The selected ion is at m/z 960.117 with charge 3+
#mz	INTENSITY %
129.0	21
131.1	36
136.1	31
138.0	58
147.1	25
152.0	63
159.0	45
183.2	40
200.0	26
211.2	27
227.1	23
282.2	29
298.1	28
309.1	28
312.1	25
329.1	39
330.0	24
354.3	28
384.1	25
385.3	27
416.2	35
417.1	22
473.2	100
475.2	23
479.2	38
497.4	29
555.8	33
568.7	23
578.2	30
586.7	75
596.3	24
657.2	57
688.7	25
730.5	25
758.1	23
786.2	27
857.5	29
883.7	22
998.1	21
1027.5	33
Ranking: unidentified
Precursor neutral mass: 2877.329 Da

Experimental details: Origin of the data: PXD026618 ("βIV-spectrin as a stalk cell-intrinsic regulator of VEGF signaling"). Organism: Mus musculus. Conditions of this sample: material: endothelial cells; extract: phosphopeptide enrichment, Fe-NTA. Tandem mass spectra were obtained on Orbitrap Fusion Lumos. Fragment tolerance: 0.5 m/z.